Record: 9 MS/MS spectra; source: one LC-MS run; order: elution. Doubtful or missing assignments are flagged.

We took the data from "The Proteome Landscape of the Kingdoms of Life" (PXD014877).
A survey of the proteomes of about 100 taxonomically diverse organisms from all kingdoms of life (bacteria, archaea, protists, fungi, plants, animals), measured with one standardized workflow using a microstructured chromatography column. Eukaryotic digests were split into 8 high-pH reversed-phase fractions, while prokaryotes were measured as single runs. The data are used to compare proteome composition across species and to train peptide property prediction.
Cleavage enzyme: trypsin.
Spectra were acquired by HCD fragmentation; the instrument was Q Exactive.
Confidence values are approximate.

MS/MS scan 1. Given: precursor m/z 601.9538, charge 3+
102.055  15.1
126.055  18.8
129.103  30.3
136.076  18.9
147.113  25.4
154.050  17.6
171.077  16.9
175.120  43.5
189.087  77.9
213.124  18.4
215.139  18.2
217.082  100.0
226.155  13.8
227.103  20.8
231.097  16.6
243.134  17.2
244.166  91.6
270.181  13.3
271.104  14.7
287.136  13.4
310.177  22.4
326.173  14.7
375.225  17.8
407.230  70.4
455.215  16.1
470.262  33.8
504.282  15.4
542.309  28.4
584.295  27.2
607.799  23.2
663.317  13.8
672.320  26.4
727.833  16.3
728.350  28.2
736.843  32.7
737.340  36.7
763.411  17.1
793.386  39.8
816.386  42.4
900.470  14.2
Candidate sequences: {"SELEEGEQHGVHPEPK as its M+2 isotope": "99%"}
Monoisotopic mass: 1800.8279 Da
Explained intensity: 58%
Neutral mass: 1802.840 Da (M+2 peak)
Labelled peaks:
102.055  15.1 = immonium E
126.055  18.8 = ?
129.103  30.3 = y(1)-H2O
136.076  18.9 = ?
147.113  25.4 = y(1)
154.050  17.6 = ?
171.077  16.9 = ?
175.120  43.5 = ?
189.087  77.9 = a(2)
213.124  18.4 = ?
215.139  18.2 = internal EL-CO
217.082  100.0 = b(2)
226.155  13.8 = y(2)-H2O
227.103  20.8 = internal PE
231.097  16.6 = ?
243.134  17.2 = internal EL
244.166  91.6 = y(2)
270.181  13.3 = ?
271.104  14.7 = ?
287.136  13.4 = ?
310.177  22.4 = ?
326.173  14.7 = ?
375.225  17.8 = ?
407.230  70.4 = ?
455.215  16.1 = ?
470.262  33.8 = y(4)
504.282  15.4 = ?
542.309  28.4 = ?
584.295  27.2 = ?
607.799  23.2 = y(11)^2
663.317  13.8 = y(12)-H2O^2
672.320  26.4 = y(12)^2
727.833  16.3 = y(13)-H2O^2
728.350  28.2 = ?
736.843  32.7 = y(13)^2
737.340  36.7 = y(13)^2 iso1
763.411  17.1 = y(7)
793.386  39.8 = y(14)^2
816.386  42.4 = ?
900.470  14.2 = y(8)

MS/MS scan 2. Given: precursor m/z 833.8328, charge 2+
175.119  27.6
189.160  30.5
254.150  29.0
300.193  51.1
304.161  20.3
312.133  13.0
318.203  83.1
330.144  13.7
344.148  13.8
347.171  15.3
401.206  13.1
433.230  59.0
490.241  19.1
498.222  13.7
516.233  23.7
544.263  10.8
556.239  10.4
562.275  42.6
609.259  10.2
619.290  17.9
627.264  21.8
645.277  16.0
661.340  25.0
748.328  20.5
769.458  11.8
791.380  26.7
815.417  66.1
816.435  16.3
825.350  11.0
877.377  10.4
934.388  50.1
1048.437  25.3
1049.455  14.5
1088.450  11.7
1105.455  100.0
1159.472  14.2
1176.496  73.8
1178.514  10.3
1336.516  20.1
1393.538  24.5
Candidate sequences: {"ASNGC(+57.02)AGNGEEEWER as its M+1 isotope": "99%"}
Monoisotopic mass: 1664.6485 Da
Explained intensity: 41%
Neutral mass: 1665.651 Da (M+1 peak)
Labelled peaks:
175.119  27.6 = y(1)
189.160  30.5 = ?
254.150  29.0 = ?
300.193  51.1 = ?
304.161  20.3 = y(2)
312.133  13.0 = b(4)-H2O
318.203  83.1 = ?
330.144  13.7 = b(4)
344.148  13.8 = ?
347.171  15.3 = ?
401.206  13.1 = ?
433.230  59.0 = ?
490.241  19.1 = y(3)
498.222  13.7 = ?
516.233  23.7 = ?
544.263  10.8 = ?
556.239  10.4 = ?
562.275  42.6 = ?
609.259  10.2 = ?
619.290  17.9 = y(4)
627.264  21.8 = ?
645.277  16.0 = ?
661.340  25.0 = ?
748.328  20.5 = y(5)
769.458  11.8 = ?
791.380  26.7 = ?
815.417  66.1 = ?
816.435  16.3 = ?
825.350  11.0 = ?
877.377  10.4 = y(6)
934.388  50.1 = y(7)
1048.437  25.3 = y(8)
1049.455  14.5 = ?
1088.450  11.7 = ?
1105.455  100.0 = y(9)
1159.472  14.2 = y(10)-NH3
1176.496  73.8 = y(10)
1178.514  10.3 = ?
1336.516  20.1 = y(11)
1393.538  24.5 = y(12)

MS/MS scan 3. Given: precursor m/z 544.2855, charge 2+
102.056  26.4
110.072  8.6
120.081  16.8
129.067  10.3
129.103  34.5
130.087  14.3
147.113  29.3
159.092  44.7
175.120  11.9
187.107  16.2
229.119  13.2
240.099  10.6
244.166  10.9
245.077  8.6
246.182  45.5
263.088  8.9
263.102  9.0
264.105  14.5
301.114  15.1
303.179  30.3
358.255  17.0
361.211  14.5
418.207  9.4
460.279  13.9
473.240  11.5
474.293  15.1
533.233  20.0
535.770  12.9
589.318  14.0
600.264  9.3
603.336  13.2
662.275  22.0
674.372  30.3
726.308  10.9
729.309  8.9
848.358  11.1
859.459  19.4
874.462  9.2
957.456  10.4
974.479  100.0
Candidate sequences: {"IDGQAEVEVK": "99%"}
Monoisotopic mass: 1086.5557 Da
Explained intensity: 50%
Neutral mass: 1086.556 Da
Labelled peaks:
102.056  26.4 = immonium E
110.072  8.6 = ?
120.081  16.8 = ?
129.067  10.3 = ?
129.103  34.5 = y(1)-H2O
130.087  14.3 = y(1)-NH3
147.113  29.3 = y(1)
159.092  44.7 = ?
175.120  11.9 = ?
187.107  16.2 = ?
229.119  13.2 = b(2)
240.099  10.6 = ?
244.166  10.9 = ?
245.077  8.6 = ?
246.182  45.5 = y(2)
263.088  8.9 = ?
263.102  9.0 = ?
264.105  14.5 = ?
301.114  15.1 = internal DGQ
303.179  30.3 = ?
358.255  17.0 = ?
361.211  14.5 = ?
418.207  9.4 = ?
460.279  13.9 = ?
473.240  11.5 = ?
474.293  15.1 = y(4)
533.233  20.0 = ?
535.770  12.9 = precursor-NH3^2
589.318  14.0 = ?
600.264  9.3 = ?
603.336  13.2 = y(5)
662.275  22.0 = ?
674.372  30.3 = y(6)
726.308  10.9 = ?
729.309  8.9 = ?
848.358  11.1 = ?
859.459  19.4 = y(8)
874.462  9.2 = ?
957.456  10.4 = y(9)-NH3
974.479  100.0 = y(9)

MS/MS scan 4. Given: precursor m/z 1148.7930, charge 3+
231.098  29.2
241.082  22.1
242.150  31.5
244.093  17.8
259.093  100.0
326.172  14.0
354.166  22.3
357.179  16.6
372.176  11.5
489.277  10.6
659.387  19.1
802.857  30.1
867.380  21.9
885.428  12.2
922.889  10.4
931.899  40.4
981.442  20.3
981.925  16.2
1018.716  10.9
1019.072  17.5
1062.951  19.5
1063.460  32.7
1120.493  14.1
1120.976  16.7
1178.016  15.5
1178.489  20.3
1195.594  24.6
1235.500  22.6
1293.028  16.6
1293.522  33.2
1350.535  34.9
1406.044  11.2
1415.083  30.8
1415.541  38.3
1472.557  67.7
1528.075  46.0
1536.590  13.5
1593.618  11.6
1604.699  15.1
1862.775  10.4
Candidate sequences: {"EEIQDEDDDDDYVEEGGDEEEEAEGIRGEK as its M+1 isotope": "90%"}
Monoisotopic mass: 3442.3452 Da
Explained intensity: 76%
Neutral mass: 3443.357 Da (M+1 peak)
Labelled peaks:
231.098  29.2 = a(2)
241.082  22.1 = b(2)-H2O
242.150  31.5 = internal IQ
244.093  17.8 = internal QD
259.093  100.0 = b(2)
326.172  14.0 = ?
354.166  22.3 = b(3)-H2O
357.179  16.6 = internal IQD
372.176  11.5 = b(3)
489.277  10.6 = y(4)
659.387  19.1 = y(6)
802.857  30.1 = y(15)^2
867.380  21.9 = y(16)^2
885.428  12.2 = ?
922.889  10.4 = y(17)-H2O^2
931.899  40.4 = y(17)^2
981.442  20.3 = y(18)^2
981.925  16.2 = ?
1018.716  10.9 = ?
1019.072  17.5 = ?
1062.951  19.5 = y(19)^2
1063.460  32.7 = y(19)^2 iso1
1120.493  14.1 = y(20)^2
1120.976  16.7 = ?
1178.016  15.5 = ?
1178.489  20.3 = ?
1195.594  24.6 = ?
1235.500  22.6 = y(22)^2
1293.028  16.6 = y(23)^2
1293.522  33.2 = y(23)^2 iso1
1350.535  34.9 = y(24)^2
1406.044  11.2 = y(25)-H2O^2
1415.083  30.8 = ?
1415.541  38.3 = ?
1472.557  67.7 = y(26)^2
1528.075  46.0 = y(27)-NH3^2
1536.590  13.5 = y(27)^2
1593.618  11.6 = ?
1604.699  15.1 = y(15)
1862.775  10.4 = y(17)

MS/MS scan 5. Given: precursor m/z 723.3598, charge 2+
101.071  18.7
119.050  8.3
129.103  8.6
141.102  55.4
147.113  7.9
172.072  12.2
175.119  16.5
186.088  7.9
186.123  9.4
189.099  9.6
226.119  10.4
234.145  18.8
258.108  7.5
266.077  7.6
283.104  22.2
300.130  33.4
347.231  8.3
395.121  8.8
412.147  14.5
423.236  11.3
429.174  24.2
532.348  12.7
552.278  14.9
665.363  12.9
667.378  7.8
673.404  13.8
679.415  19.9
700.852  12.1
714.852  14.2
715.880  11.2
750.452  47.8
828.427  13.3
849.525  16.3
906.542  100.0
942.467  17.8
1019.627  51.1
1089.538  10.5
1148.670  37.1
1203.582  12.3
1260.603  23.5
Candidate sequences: {"K(+57.02)GNFNYIEFTR": "75%", "(+57.02)-KGNFNYIEFTR": "15%"}
Same sequence; the site is what is uncertain.
Neutral mass: 1444.705 Da
Labelled peaks (top candidate):
101.071  18.7 = ?
119.050  8.3 = ?
129.103  8.6 = ?
141.102  55.4 = ?
147.113  7.9 = ?
172.072  12.2 = ?
175.119  16.5 = y(1)
186.088  7.9 = ?
186.123  9.4 = ?
189.099  9.6 = ?
226.119  10.4 = b(2)-NH3
234.145  18.8 = ?
258.108  7.5 = ?
266.077  7.6 = ?
283.104  22.2 = ?
300.130  33.4 = ?
347.231  8.3 = ?
395.121  8.8 = ?
412.147  14.5 = ?
423.236  11.3 = y(3)
429.174  24.2 = ?
532.348  12.7 = ?
552.278  14.9 = y(4)
665.363  12.9 = y(5)
667.378  7.8 = ?
673.404  13.8 = ?
679.415  19.9 = ?
700.852  12.1 = ?
714.852  14.2 = precursor-NH3^2
715.880  11.2 = ?
750.452  47.8 = ?
828.427  13.3 = y(6)
849.525  16.3 = ?
906.542  100.0 = ?
942.467  17.8 = y(7)
1019.627  51.1 = ?
1089.538  10.5 = y(8)
1148.670  37.1 = ?
1203.582  12.3 = y(9)
1260.603  23.5 = y(10)

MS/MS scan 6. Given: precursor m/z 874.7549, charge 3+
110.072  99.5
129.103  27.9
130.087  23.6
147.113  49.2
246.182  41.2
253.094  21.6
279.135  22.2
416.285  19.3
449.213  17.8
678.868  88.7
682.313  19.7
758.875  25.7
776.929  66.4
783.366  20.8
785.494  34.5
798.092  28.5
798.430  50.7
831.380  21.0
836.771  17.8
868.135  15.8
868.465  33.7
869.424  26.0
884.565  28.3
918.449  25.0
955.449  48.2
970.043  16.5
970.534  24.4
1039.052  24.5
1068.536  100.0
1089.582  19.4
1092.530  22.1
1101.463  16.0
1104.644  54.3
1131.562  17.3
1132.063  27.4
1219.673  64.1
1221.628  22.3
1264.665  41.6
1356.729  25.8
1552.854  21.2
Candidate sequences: {"LTSDPTDTPVVC(+57.02)LESDSGNIMIQK as its M+2 isotope": "45%"}
Neutral mass: 2621.243 Da (M+2 peak)
Labelled peaks:
110.072  99.5 = ?
129.103  27.9 = y(1)-H2O
130.087  23.6 = y(1)-NH3
147.113  49.2 = y(1)
246.182  41.2 = ?
253.094  21.6 = ?
279.135  22.2 = ?
416.285  19.3 = ?
449.213  17.8 = ?
678.868  88.7 = ?
682.313  19.7 = ?
758.875  25.7 = ?
776.929  66.4 = ?
783.366  20.8 = ?
785.494  34.5 = ?
798.092  28.5 = ?
798.430  50.7 = ?
831.380  21.0 = b(8)
836.771  17.8 = ?
868.135  15.8 = ?
868.465  33.7 = ?
869.424  26.0 = ?
884.565  28.3 = ?
918.449  25.0 = ?
955.449  48.2 = ?
970.043  16.5 = ?
970.534  24.4 = ?
1039.052  24.5 = ?
1068.536  100.0 = ?
1089.582  19.4 = ?
1092.530  22.1 = y(10)
1101.463  16.0 = ?
1104.644  54.3 = ?
1131.562  17.3 = ?
1132.063  27.4 = ?
1219.673  64.1 = ?
1221.628  22.3 = ?
1264.665  41.6 = ?
1356.729  25.8 = ?
1552.854  21.2 = ?

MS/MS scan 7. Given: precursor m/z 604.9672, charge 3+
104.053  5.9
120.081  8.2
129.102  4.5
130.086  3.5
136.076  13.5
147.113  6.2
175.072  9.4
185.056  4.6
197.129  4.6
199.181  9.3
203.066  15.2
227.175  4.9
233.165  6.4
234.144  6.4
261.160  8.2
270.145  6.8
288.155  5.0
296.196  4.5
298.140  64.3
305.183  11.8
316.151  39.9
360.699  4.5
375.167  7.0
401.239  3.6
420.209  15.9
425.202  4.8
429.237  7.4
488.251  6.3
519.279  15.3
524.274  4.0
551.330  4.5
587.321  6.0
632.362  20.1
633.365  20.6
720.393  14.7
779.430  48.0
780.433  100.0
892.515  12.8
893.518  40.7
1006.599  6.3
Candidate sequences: {"PNYIVPDYMPVVYDK": "90%"}
Monoisotopic mass: 1811.8804 Da
Explained intensity: 14%
Neutral mass: 1811.880 Da
Labelled peaks:
104.053  5.9 = immonium M
120.081  8.2 = ?
129.102  4.5 = y(1)-H2O
130.086  3.5 = y(1)-NH3
136.076  13.5 = immonium Y
147.113  6.2 = y(1)
175.072  9.4 = ?
185.056  4.6 = ?
197.129  4.6 = ?
199.181  9.3 = ?
203.066  15.2 = ?
227.175  4.9 = ?
233.165  6.4 = ?
234.144  6.4 = ?
261.160  8.2 = ?
270.145  6.8 = ?
288.155  5.0 = ?
296.196  4.5 = ?
298.140  64.3 = ?
305.183  11.8 = ?
316.151  39.9 = ?
360.699  4.5 = y(6)^2
375.167  7.0 = b(3)
401.239  3.6 = ?
420.209  15.9 = ?
425.202  4.8 = y(3)
429.237  7.4 = ?
488.251  6.3 = b(4)
519.279  15.3 = ?
524.274  4.0 = y(4)
551.330  4.5 = ?
587.321  6.0 = b(5)
632.362  20.1 = ?
633.365  20.6 = ?
720.393  14.7 = y(6)
779.430  48.0 = ?
780.433  100.0 = ?
892.515  12.8 = ?
893.518  40.7 = ?
1006.599  6.3 = ?

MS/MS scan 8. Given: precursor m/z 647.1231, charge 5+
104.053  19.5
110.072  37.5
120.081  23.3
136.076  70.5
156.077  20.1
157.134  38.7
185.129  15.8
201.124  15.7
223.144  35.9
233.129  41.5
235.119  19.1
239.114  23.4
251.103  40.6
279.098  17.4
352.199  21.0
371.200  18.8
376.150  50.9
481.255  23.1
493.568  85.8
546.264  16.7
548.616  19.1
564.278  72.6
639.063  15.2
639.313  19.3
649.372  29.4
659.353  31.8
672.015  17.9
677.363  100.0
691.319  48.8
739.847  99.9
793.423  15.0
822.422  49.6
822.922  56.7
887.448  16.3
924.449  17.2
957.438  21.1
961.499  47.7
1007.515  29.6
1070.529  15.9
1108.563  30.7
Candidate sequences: {"HTLPDLPYDYGALEPHISAEIM(+15.99)QLHHSK as its M+3 isotope": "90%"}
Monoisotopic mass: 3227.5710 Da
Explained intensity: 47%
Neutral mass: 3230.579 Da (M+3 peak)
Labelled peaks:
104.053  19.5 = immonium M
110.072  37.5 = immonium H
120.081  23.3 = ?
136.076  70.5 = immonium Y
156.077  20.1 = ?
157.134  38.7 = ?
185.129  15.8 = ?
201.124  15.7 = ?
223.144  35.9 = ?
233.129  41.5 = ?
235.119  19.1 = ?
239.114  23.4 = b(2)
251.103  40.6 = ?
279.098  17.4 = ?
352.199  21.0 = b(3)
371.200  18.8 = ?
376.150  50.9 = internal PYD
481.255  23.1 = ?
493.568  85.8 = ?
546.264  16.7 = b(5)-H2O
548.616  19.1 = y(14)^3
564.278  72.6 = b(5)
639.063  15.2 = ?
639.313  19.3 = ?
649.372  29.4 = a(6)
659.353  31.8 = b(6)-H2O
672.015  17.9 = y(18)^3
677.363  100.0 = b(6)
691.319  48.8 = ?
739.847  99.9 = ?
793.423  15.0 = ?
822.422  49.6 = y(14)^2
822.922  56.7 = y(14)^2 iso1
887.448  16.3 = ?
924.449  17.2 = ?
957.438  21.1 = ?
961.499  47.7 = ?
1007.515  29.6 = y(18)^2
1070.529  15.9 = ?
1108.563  30.7 = ?

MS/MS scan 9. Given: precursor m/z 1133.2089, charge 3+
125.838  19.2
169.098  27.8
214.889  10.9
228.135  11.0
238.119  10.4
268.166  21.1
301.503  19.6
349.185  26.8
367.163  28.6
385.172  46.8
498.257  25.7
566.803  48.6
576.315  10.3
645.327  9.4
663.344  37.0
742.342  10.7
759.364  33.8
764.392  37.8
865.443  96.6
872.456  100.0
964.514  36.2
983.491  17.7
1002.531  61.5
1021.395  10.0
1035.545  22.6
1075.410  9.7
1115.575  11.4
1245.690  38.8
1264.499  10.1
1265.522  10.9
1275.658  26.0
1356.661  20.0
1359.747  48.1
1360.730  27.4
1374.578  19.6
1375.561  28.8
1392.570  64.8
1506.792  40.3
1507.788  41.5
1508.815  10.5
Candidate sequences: {"LNSSGGGDSDMATAQPGTEIFNLPAVTTSGAVSSR as its M+2 isotope": "90%"}
Monoisotopic mass: 3394.5947 Da
Explained intensity: 71%
Neutral mass: 3396.605 Da (M+2 peak)
Labelled peaks:
125.838  19.2 = ?
169.098  27.8 = internal PA
214.889  10.9 = ?
228.135  11.0 = b(2)
238.119  10.4 = ?
268.166  21.1 = internal PAV
301.503  19.6 = ?
349.185  26.8 = y(3)
367.163  28.6 = ?
385.172  46.8 = b(4)-NH3
498.257  25.7 = internal PGTEI
566.803  48.6 = y(12)^2
576.315  10.3 = y(6)
645.327  9.4 = y(7)-H2O
663.344  37.0 = y(7)
742.342  10.7 = ?
759.364  33.8 = ?
764.392  37.8 = y(8)
865.443  96.6 = y(9)
872.456  100.0 = ?
964.514  36.2 = y(10)
983.491  17.7 = ?
1002.531  61.5 = y(20)^2
1021.395  10.0 = b(11)
1035.545  22.6 = y(11)
1075.410  9.7 = b(12)-NH3
1115.575  11.4 = y(12)-NH3
1245.690  38.8 = y(13)
1264.499  10.1 = b(14)
1265.522  10.9 = ?
1275.658  26.0 = ?
1356.661  20.0 = ?
1359.747  48.1 = y(14)
1360.730  27.4 = ?
1374.578  19.6 = b(15)-H2O
1375.561  28.8 = b(15)-NH3
1392.570  64.8 = b(15)
1506.792  40.3 = y(15)
1507.788  41.5 = y(15) iso1
1508.815  10.5 = ?